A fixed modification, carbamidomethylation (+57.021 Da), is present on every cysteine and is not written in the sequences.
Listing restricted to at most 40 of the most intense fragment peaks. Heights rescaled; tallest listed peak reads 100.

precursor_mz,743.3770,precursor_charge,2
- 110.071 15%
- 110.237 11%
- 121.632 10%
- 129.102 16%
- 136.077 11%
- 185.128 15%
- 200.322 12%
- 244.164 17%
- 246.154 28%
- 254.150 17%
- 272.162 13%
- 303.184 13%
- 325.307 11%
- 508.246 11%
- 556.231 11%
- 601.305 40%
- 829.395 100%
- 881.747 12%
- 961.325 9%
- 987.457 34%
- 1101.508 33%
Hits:
1. ALSLNGTPMPNTNR (confidence 90%)
Mods: none | Theoretical neutral mass: 1484.7406 Da | Measured neutral mass: 1484.739 Da | Order not fixed by the main ion series: A1-L2, G6-T7, P8-M9, P10-R14
Annotation:
- 110.071 15% (unassigned)
- 110.237 11% (unassigned)
- 121.632 10% (unassigned)
- 129.102 16% (unassigned)
- 136.077 11% (unassigned)
- 185.128 15% (b2)
- 200.322 12% (unassigned)
- 244.164 17% (a3)
- 246.154 28% (unassigned)
- 254.150 17% (b3-H2O)
- 272.162 13% (b3)
- 303.184 13% (unassigned)
- 325.307 11% (unassigned)
- 508.246 11% (unassigned)
- 556.231 11% (unassigned)
- 601.305 40% (y5)
- 829.395 100% (y7)
- 881.747 12% (unassigned)
- 961.325 9% (unassigned)
- 987.457 34% (y9)
- 1101.508 33% (y10)

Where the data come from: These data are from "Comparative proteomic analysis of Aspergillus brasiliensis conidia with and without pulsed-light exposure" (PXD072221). This one is from Aspergillus brasiliensis CBS 101740. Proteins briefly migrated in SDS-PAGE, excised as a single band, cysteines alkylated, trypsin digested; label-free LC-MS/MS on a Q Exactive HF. Recorded for this sample: strain: CBS 101740; material: conidia; treatment: pulsed light; dose: 1.24 J/cm2. Protein cleavage by trypsin. The measurements were made on Q Exactive HF.